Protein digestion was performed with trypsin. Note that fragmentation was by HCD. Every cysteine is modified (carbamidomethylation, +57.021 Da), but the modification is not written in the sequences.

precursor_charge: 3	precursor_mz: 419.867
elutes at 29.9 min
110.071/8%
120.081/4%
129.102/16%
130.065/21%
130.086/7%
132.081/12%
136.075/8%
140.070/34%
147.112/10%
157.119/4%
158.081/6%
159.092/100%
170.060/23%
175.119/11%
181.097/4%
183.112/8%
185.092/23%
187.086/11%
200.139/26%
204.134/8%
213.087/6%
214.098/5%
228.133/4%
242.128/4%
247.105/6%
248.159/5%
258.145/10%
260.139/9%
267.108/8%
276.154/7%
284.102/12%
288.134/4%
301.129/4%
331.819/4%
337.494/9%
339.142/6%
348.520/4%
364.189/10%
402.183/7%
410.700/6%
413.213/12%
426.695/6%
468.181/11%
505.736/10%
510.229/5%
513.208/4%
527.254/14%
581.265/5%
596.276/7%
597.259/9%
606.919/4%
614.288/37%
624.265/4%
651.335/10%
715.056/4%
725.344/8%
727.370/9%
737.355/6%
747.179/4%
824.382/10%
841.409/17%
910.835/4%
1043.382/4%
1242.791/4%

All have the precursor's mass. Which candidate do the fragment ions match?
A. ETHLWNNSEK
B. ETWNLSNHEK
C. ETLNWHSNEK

Candidate B. Number of matched b and y ions: 2 for A, 8 for B and 3 for C.

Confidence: 99%
Annotation:
- imm H, 110.071
- y(1)-H2O, 129.102
- y(1)-NH3, 130.086
- y(1), 147.112
- imm W, 159.092
- int(NL-CO), 200.139
- b(2)-H2O, 213.087
- int(NL), 228.133
- y(2)-H2O, 258.145
- int(TW-CO), 260.139
- int(HE), 267.108
- y(2), 276.154
- int(TW), 288.134
- int(WN), 301.129
- int(SNH), 339.142
- y(6)²⁺, 364.189
- y(3), 413.213
- int(SNHE), 468.181
- y(8)-NH3²⁺, 505.736
- y(4)-NH3, 510.229
- b(4)-H2O, 513.208
- y(4), 527.254
- y(5)-H2O, 596.276
- y(5)-NH3, 597.259
- y(5), 614.288
- y(6), 727.370
- y(7)-NH3, 824.382
- y(7), 841.409